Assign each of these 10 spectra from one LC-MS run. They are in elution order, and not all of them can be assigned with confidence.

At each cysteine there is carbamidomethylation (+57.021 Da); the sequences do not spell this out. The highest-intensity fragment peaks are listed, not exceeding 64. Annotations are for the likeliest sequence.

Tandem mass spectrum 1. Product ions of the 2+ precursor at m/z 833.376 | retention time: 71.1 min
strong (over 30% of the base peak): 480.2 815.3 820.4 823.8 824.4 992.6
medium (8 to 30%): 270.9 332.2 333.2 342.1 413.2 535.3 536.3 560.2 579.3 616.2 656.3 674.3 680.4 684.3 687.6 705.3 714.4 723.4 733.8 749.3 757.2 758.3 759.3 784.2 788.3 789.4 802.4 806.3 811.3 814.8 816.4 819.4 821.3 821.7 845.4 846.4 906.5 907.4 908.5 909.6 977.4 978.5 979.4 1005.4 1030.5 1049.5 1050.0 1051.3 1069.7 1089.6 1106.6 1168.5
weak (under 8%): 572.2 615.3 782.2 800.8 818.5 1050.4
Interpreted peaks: 333.2 y3 | 480.2 y4 | 579.3 y5 | 680.4 y6 | 992.6 y9 | 1106.6 y10 | 342.1 b3 | 413.2 b4 | 560.2 b5 | 674.3 b6 | 1089.6 y10-NH3 | 656.3 b6-H2O | 1168.5 b11-H2O | 824.4 parent-H2O²⁺
Putative IDs: {"(fo)-NQAAM(ox)NPTNTVFDAK": 0.90}
Formula: C69H108N20O26S; Cleavages seen: 8 of 14; Measured neutral mass: 1664.737 Da

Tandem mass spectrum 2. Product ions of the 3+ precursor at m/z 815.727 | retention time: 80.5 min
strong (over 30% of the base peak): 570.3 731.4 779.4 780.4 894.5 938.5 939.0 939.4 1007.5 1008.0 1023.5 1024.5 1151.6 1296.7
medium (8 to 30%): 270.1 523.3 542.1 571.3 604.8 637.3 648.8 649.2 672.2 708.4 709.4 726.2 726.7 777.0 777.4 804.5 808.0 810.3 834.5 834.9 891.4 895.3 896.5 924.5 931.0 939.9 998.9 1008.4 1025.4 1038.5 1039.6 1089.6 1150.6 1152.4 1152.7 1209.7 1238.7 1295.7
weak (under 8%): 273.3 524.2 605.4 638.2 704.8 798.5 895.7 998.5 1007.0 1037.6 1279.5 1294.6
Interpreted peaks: 523.3 y4 | 637.3 y5 | 708.4 y6 | 779.4 y7 | 894.5 y8 | 1023.5 y9 | 1151.6 y10 | 604.8 y11²⁺ | 1295.7 y12 | 704.8 y13²⁺ | 938.5 y17²⁺ | 1007.5 y18²⁺ | 726.2 y19³⁺ | 270.1 b2 | 570.3 b4 | 924.5 b7 | 1037.6 b8 | 1150.6 b9 | 1294.6 b11 | 638.2 y5+i | 895.3 y8+i
Putative IDs: {"(fo)-QLYHPEQLISGKEDAANNYAR": 0.90}
Formula: C106H161N31O36; Cleavages seen: 14 of 20; Measured neutral mass: 2444.159 Da

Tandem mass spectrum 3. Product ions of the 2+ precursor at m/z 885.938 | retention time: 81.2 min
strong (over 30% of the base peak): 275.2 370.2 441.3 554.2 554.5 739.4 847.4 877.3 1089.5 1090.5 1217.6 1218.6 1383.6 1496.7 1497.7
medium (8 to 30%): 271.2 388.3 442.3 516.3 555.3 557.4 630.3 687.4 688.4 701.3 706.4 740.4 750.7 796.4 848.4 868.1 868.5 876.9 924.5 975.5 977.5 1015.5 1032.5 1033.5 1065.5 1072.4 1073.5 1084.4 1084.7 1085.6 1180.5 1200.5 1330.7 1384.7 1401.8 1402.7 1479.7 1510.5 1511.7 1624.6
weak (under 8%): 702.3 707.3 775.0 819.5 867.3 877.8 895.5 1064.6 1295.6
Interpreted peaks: 275.2 y3 | 388.3 y4 | 516.3 y5 | 630.3 y6 | 687.4 y7 | 847.4 y8 | 975.5 y9 | 1032.5 y10 | 1089.5 y11 | 1217.6 y12 | 1330.7 y13 | 1401.8 y14 | 701.3 y14²⁺ | 271.2 b2 | 370.2 b3 | 441.3 b4 | 554.2 b5 | 739.4 b7 | 796.4 b8 | 924.5 b9 | 1084.4 b10 | 1383.6 b13 | 1496.7 b14 | 1624.6 b16 | 1015.5 y10-NH3 | 1072.4 y11-NH3 | 1200.5 y12-NH3 | 1479.7 b14-NH3 | 877.3 parent-H2O²⁺ | 442.3 b4+i | 688.4 y7+i | 740.4 b7+i | 848.4 y8+i | 1033.5 y10+i | 1073.5 y11-NH3+i | 1090.5 y11+i | 1218.6 y12+i | 1402.7 y14+i | 1497.7 b14+i
Putative IDs: {"(fo)-EIVAIQGGQCGNQIGAK": 0.90}
Formula: C73H123N23O26S; Cleavages seen: 14 of 16; Measured neutral mass: 1769.861 Da

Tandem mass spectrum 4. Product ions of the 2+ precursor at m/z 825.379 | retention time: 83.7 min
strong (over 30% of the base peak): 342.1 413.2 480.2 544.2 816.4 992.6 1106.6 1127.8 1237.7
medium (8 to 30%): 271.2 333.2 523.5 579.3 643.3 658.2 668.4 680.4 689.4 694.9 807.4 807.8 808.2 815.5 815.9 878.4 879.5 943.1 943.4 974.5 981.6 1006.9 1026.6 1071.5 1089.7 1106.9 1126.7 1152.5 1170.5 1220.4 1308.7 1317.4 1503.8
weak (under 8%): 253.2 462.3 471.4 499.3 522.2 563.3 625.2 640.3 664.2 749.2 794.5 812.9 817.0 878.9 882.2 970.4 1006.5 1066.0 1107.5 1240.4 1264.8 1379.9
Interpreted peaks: 333.2 y3 | 480.2 y4 | 579.3 y5 | 680.4 y6 | 794.5 y7 | 992.6 y9 | 1106.6 y10 | 1237.7 y11 | 1308.7 y12 | 1379.9 y13 | 271.2 b2 | 342.1 b3 | 413.2 b4 | 544.2 b5 | 658.2 b6 | 970.4 b9 | 1071.5 b10 | 1170.5 b11 | 1503.8 b14 | 462.3 y4-H2O | 878.4 y8-NH3 | 974.5 y9-H2O | 253.2 b2-H2O | 640.3 b6-H2O | 1152.5 b11-H2O | 816.4 parent-H2O²⁺
Putative IDs: {"(fo)-NQAAMNPTNTVFDAK": 0.90}
Formula: C69H108N20O25S; Cleavages seen: 11 of 14; Measured neutral mass: 1648.743 Da

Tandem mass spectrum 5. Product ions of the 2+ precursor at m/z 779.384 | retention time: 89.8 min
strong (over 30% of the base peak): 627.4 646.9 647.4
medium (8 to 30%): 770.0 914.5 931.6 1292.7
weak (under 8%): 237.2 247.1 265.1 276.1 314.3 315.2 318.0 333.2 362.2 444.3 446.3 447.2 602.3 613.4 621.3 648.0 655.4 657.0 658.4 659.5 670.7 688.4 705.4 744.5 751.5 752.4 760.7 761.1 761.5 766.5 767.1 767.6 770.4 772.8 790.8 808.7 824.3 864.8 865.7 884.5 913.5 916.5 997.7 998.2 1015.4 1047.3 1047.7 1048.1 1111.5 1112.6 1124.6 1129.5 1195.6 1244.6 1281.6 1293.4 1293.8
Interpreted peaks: 276.1 y2 | 446.3 y4 | 658.4 y6 | 1124.6 y10 | 1195.6 y11 | 1292.7 y12 | 646.9 y12²⁺ | 265.1 b2 | 362.2 b3 | 1111.5 b10 | 1281.6 b12 | 247.1 b2-H2O | 237.2 a2 | 770.0 parent-H2O²⁺
Putative IDs: {"TYPAGFM(ox)DVIGIEK with an M+1 precursor": 0.99}
Formula: C71H109N15O22S; Cleavages seen: 6 of 13; From protein: 40S ribosomal protein S4 (AB1Y20_009861, A0AB34K5G3); Position in protein: 81-94; Measured neutral mass: 1556.753 Da (M+1 peak)

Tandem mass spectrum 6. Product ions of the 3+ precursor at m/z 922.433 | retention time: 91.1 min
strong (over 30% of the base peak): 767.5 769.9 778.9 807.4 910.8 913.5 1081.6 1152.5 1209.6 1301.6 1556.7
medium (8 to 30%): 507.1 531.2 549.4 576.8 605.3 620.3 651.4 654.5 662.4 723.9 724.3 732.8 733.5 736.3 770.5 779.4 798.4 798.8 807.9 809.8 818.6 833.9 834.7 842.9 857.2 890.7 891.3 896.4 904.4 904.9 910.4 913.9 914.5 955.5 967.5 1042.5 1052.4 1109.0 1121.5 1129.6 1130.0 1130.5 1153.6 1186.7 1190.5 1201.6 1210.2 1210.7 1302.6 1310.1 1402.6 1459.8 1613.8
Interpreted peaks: 620.3 y5 | 767.5 y6 | 914.5 y7 | 1042.5 y8 | 1129.6 y9 | 1186.7 y10 | 1301.6 y11 | 651.4 y11²⁺ | 1402.6 y12 | 1459.8 y13 | 1556.7 y14 | 778.9 y14²⁺ | 1613.8 y15 | 807.4 y15²⁺ | 842.9 y16²⁺ | 1052.4 y20²⁺ | 1109.0 y21²⁺ | 549.4 b6 | 662.4 b7 | 896.4 b9 | 967.5 b10 | 1081.6 b11 | 1152.5 b12 | 576.8 b12²⁺ | 1209.6 b13 | 605.3 b13²⁺ | 732.8 b16²⁺ | 1130.0 b23²⁺ | 1210.2 b24²⁺ | 1310.1 b26²⁺ | 769.9 y14-H2O²⁺ | 833.9 y16-H2O²⁺ | 531.2 b6-H2O | 723.9 b16-H2O²⁺ | 809.8 b18-H2O²⁺ | 1153.6 b12+i | 1302.6 y11+i
Putative IDs: {"HTGPGVLSM(ox)ANAGPGTN(deam)GSQFFLCTVK": 0.98}
Formula: C119H185N33O39S2; Cleavages seen: 19 of 26; From protein: Peptidyl-prolyl cis-trans isomerase (AB1Y20_022362, A0AB34JIL1); Position in protein: 99-125; Measured neutral mass: 2764.277 Da

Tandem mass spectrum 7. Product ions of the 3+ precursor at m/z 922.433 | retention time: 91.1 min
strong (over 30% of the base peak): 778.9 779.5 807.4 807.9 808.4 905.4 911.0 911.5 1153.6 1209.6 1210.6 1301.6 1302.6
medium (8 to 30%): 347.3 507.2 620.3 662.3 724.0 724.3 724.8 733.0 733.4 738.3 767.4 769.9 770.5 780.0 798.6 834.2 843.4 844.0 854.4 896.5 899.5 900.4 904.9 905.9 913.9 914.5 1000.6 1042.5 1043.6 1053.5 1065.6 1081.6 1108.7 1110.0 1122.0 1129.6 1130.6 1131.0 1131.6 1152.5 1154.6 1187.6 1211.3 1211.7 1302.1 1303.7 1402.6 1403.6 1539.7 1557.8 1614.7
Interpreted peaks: 347.3 y3 | 507.2 y4 | 620.3 y5 | 767.4 y6 | 914.5 y7 | 1130.6 y9 | 1187.6 y10 | 1301.6 y11 | 1402.6 y12 | 778.9 y14²⁺ | 807.9 y15²⁺ | 900.4 y17²⁺ | 662.3 b7 | 896.5 b9 | 1081.6 b11 | 1152.5 b12 | 1209.6 b13 | 733.0 b16²⁺ | 1539.7 y14-NH3 | 769.9 y14-H2O²⁺ | 724.0 b16-H2O²⁺ | 1053.5 a11 | 1043.6 y8 or y20-H2O²⁺
Putative IDs: {"HTGPGVLSM(ox)ANAGPGTNGSQ(deam)FFLCTVK": 0.55, "HTGPGVLSM(ox)ANAGPGTN(deam)GSQFFLCTVK": 0.35, "HTGP(ox)GVLSMANAGPGTNGSQ(deam)FFLCTVK": 0.05}
Positional isomers that this scan does not fully resolve.
From protein: Peptidyl-prolyl cis-trans isomerase (AB1Y20_022362, A0AB34JIL1); Position in protein: 99-125; Measured neutral mass: 2764.277 Da

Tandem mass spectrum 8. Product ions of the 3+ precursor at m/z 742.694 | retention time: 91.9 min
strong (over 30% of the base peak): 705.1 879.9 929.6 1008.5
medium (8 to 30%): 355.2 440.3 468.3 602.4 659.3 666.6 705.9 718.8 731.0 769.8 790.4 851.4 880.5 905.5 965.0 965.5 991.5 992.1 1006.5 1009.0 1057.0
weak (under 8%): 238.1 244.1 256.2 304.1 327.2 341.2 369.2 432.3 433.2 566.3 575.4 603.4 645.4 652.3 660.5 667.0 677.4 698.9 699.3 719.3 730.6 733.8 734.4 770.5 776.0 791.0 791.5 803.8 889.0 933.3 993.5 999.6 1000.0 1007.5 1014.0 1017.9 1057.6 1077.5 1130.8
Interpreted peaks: no ion series assigned
Putative IDs: none found
Measured neutral mass: 2225.060 Da

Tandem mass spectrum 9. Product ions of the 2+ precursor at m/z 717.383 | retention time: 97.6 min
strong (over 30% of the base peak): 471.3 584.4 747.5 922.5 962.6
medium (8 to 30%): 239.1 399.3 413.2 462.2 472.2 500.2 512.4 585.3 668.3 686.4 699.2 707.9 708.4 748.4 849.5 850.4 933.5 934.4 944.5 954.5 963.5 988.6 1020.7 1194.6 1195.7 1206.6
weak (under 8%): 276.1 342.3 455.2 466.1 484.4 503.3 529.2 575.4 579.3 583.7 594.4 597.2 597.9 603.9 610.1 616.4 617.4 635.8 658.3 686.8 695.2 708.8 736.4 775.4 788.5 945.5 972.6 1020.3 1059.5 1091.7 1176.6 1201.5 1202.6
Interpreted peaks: 471.3 y5 | 584.4 y6 | 747.5 y7 | 933.5 y8 | 1020.7 y9 | 1091.7 y10 | 1206.6 y11 | 603.9 y11²⁺ | 342.3 b3 | 413.2 b4 | 500.2 b5 | 686.4 b6 | 849.5 b7 | 962.6 b8 | 1059.5 b9 | 1201.5 b11 | 668.3 b6-H2O | 944.5 b8-H2O | 658.3 a6 | 707.9 parent-H2O²⁺ | 472.2 y5+i | 585.3 y6+i | 748.4 y7+i | 850.4 b7+i | 934.4 y8+i | 963.5 b8+i | 1202.6 b11+i
Putative IDs: {"LIDASWYLPAAGR with an M+1 precursor": 0.99}
Formula: C67H101N17O18; Cleavages seen: 9 of 12; From protein: Rhodanese domain-containing protein (AB1Y20_018486, A0AB34JQ35); Position in protein: 24-36; Measured neutral mass: 1432.751 Da (M+1 peak)

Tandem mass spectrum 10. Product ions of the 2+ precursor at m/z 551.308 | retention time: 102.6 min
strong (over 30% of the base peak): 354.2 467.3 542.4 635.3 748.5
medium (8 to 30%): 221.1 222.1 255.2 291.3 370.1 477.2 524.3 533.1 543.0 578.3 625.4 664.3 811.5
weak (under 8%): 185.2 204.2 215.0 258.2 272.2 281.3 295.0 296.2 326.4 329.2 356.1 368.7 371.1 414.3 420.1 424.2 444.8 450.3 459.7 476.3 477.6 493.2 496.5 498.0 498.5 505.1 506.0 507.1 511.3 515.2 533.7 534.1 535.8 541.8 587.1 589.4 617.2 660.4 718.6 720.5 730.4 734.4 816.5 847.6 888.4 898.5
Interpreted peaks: 204.2 y2 | 291.3 y3 | 477.2 y5 | 578.3 y6 | 635.3 y7 | 748.5 y8 | 847.6 y9 | 424.2 y9²⁺ | 255.2 b2 | 354.2 b3 | 467.3 b4 | 524.3 b5 | 625.4 b6 | 811.5 b8 | 898.5 b9 | 617.2 y7-H2O | 730.4 y8-H2O | 664.3 b7-H2O | 542.4 parent-H2O²⁺
Putative IDs: {"(fo)-LLVLGTGESGK": 0.90}
Formula: C48H84N12O17; Cleavages seen: 7 of 10; From protein: Uncharacterized protein (AB1Y20_019981, A0AB34JTT7); Position in protein: 40-50; Measured neutral mass: 1100.601 Da

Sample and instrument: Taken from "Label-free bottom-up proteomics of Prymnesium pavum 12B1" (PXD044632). The material is from Prymnesium parvum. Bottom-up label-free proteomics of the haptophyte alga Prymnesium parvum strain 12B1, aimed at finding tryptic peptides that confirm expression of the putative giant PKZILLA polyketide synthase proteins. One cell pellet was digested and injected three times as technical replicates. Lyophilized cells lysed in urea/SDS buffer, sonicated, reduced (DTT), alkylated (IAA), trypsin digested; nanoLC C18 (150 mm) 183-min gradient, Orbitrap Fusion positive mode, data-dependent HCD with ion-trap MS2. Recorded for this sample: strain: 12B1; material: lyophilized cell pellet; extract: tryptic peptides (urea/SDS lysate). For digestion, trypsin was used. Fragment spectra were generated by CID and measured on Orbitrap Fusion. Low-resolution MS/MS; allow 0.5 m/z on fragment masses.